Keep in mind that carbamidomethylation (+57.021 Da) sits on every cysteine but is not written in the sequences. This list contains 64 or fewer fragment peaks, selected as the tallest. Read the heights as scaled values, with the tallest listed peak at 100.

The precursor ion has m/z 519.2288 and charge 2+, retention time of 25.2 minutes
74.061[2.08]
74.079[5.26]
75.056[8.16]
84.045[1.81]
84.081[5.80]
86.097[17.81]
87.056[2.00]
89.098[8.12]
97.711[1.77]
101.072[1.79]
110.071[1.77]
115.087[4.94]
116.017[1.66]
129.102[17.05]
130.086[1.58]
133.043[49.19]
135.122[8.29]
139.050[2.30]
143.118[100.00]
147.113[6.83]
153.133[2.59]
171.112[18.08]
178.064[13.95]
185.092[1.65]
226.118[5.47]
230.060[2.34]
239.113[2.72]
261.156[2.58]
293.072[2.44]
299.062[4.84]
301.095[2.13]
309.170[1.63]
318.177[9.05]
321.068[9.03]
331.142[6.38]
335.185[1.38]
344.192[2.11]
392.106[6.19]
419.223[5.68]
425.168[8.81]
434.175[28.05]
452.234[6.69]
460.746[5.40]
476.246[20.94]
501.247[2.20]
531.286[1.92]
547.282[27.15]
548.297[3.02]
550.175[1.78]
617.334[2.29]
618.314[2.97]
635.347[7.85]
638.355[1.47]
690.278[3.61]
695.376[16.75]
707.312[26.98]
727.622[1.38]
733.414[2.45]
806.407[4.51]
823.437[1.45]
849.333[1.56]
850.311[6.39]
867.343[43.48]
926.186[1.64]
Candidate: GICCAGTGNK
Match confidence: 0.99
Modifications: only the fixed ones
Protein match: 26S proteasome non-ATPase regulatory subunit 1 (PSMD1, Q99460)
Neutral mass: 1036.443 Da
Residues the ladder does not order: G1-I2
Identified fragments:
74.061[2.08] [immonium T]
74.079[5.26] [?]
75.056[8.16] [?]
84.045[1.81] [?]
84.081[5.80] [immonium K-17]
86.097[17.81] [immonium L/I]
87.056[2.00] [immonium N]
89.098[8.12] [?]
97.711[1.77] [?]
101.072[1.79] [?]
110.071[1.77] [?]
115.087[4.94] [?]
116.017[1.66] [?]
129.102[17.05] [y_1-18]
130.086[1.58] [y_1-17]
133.043[49.19] [immonium C(cam)]
135.122[8.29] [?]
139.050[2.30] [?]
143.118[100.00] [a_2]
147.113[6.83] [y_1]
153.133[2.59] [?]
171.112[18.08] [b_2]
178.064[13.95] [?]
185.092[1.65] [?]
226.118[5.47] [?]
230.060[2.34] [?]
239.113[2.72] [?]
261.156[2.58] [y_2]
293.072[2.44] [internal-CC-28]
299.062[4.84] [?]
301.095[2.13] [?]
309.170[1.63] [?]
318.177[9.05] [y_3]
321.068[9.03] [internal-CC]
331.142[6.38] [b_3]
335.185[1.38] [?]
344.192[2.11] [?]
392.106[6.19] [internal-CCA]
419.223[5.68] [y_4]
425.168[8.81] [y_8-18^2]
434.175[28.05] [y_8^2]
452.234[6.69] [?]
460.746[5.40] [?]
476.246[20.94] [y_5]
501.247[2.20] [?]
531.286[1.92] [?]
547.282[27.15] [y_6]
548.297[3.02] [?]
550.175[1.78] [?]
617.334[2.29] [?]
618.314[2.97] [?]
635.347[7.85] [?]
638.355[1.47] [?]
690.278[3.61] [?]
695.376[16.75] [?]
707.312[26.98] [y_7]
727.622[1.38] [?]
733.414[2.45] [?]
806.407[4.51] [?]
823.437[1.45] [?]
849.333[1.56] [y_8-18]
850.311[6.39] [y_8-17]
867.343[43.48] [y_8]
926.186[1.64] [?]

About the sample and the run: Sample species: Homo sapiens. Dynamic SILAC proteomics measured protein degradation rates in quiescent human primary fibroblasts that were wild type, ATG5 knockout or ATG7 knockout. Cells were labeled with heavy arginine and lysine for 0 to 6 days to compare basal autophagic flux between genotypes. Experimental condition: strain: HCA2-hTert; material: primary fibroblasts; genotype: ATG7 knockout; treatment: heavy SILAC labeling (13C6 Arg, 13C6 Lys); time: 6 days of labeling; medium: SILAC MEM with 15% dialyzed FBS; setting: confluent quiescent culture. Fragmented by HCD.